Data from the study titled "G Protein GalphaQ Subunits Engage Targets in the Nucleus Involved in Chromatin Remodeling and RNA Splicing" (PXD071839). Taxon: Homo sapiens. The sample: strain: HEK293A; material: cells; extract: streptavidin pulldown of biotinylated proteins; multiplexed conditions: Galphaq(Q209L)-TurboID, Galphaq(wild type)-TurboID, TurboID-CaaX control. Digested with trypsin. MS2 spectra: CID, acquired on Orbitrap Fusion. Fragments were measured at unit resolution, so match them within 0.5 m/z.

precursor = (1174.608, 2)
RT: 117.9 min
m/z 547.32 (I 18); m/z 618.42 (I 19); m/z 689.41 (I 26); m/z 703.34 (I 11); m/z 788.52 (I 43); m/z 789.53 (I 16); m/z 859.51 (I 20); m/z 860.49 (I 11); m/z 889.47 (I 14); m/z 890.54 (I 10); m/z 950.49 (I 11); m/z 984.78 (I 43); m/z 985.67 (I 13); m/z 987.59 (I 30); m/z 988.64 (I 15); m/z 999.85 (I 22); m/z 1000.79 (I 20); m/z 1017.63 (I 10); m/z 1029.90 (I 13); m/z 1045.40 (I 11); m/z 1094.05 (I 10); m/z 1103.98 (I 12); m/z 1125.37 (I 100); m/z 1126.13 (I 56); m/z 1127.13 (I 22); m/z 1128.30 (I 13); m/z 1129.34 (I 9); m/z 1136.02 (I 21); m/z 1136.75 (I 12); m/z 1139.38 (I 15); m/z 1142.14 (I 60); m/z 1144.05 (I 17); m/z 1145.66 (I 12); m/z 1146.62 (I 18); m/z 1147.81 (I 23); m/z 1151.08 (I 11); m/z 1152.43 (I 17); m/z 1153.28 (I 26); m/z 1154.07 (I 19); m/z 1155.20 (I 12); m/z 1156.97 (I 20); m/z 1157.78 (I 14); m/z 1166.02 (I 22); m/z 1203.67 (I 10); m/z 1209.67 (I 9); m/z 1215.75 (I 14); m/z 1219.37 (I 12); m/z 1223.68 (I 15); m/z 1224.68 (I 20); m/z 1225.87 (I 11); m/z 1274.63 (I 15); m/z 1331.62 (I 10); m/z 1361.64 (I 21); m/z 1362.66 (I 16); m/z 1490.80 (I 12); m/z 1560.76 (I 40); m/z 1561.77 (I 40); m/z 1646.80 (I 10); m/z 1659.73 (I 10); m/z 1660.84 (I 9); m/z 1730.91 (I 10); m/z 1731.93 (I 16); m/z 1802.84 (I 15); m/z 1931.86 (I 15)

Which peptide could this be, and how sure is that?
(tmtpro)-LEAAVAQSEQQGEAALSDAR (prob. 99%)

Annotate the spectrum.
- b2, 547.32
- b3, 618.42
- b4, 689.41
- y7, 703.34
- b5, 788.52
- b5+i, 789.53
- b6, 859.51
- b6+i, 860.49
- y9, 889.47
- b7, 987.59
- b7+i, 988.64
- y10, 1017.63
- y11, 1145.66
- b9, 1203.67
- y12, 1274.63
- b10, 1331.62
- y13, 1361.64
- y13+i, 1362.66
- y15, 1560.76
- y15+i, 1561.77
- y16, 1659.73
- y16+i, 1660.84
- y17, 1730.91

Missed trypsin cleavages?
Zero missed sites.

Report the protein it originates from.
Keratin, type II cuticular Hb3 (KRT83, P78385), residues 351 to 370 (not unique: other genes encoding it, 3).

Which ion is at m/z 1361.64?
m/z 1361.64 is assigned as y13, that is, the last 13 residues (SEQQGEAALSDAR), charge 1+.

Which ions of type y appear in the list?
y7, y9, y10, y11, y12, y13, y15, y16 and y17.